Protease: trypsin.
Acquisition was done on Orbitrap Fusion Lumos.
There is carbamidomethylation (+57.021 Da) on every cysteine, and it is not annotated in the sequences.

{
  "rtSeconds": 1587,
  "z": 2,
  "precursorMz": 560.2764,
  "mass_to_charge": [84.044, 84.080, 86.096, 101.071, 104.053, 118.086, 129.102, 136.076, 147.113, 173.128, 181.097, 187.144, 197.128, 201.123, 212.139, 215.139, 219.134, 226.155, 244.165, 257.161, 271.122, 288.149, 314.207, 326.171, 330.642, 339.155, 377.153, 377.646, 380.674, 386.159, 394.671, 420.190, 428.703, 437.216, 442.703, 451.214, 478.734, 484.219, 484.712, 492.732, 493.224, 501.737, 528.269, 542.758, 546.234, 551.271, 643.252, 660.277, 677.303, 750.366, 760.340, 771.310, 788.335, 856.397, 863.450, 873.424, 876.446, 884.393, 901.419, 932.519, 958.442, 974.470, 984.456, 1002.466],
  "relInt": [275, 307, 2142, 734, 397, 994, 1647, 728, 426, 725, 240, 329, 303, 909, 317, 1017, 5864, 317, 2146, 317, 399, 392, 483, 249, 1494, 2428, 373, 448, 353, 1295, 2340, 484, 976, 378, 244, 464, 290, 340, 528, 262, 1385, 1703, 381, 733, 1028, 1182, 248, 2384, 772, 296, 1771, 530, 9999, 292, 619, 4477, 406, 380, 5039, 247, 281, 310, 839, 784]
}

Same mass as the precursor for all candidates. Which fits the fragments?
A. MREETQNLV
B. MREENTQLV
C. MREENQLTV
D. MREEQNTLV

Answer: C (MREENQLTV). Ion matches (b and y): 5 for A, 7 for B, 12 for C and 7 for D.

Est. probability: 99%
Peaks accounted for: 84.044 imm. E-18, 86.096 imm. L/I, 101.071 imm. Q, 104.053 imm. M, 118.086 y1, 187.144 int. LT-28, 197.128 int. LT-18, 201.123 y2-18, 215.139 int. LT, 219.134 y2, 271.122 b2-17, 288.149 b2, 314.207 y3-18, 330.642 b5^2, 386.159 b6-17^2, 394.671 b6^2, 442.703 b7-17^2, 451.214 b7^2, 492.732 b8-18^2, 493.224 b8-17^2, 501.737 b8^2, 546.234 b4, 551.271 precursor-18^2, 643.252 b5-17, 660.277 b5, 760.340 a6, 771.310 b6-17, 788.335 b6, 873.424 a7, 884.393 b7-17, 901.419 b7, 974.470 a8, 984.456 b8-18, 1002.466 b8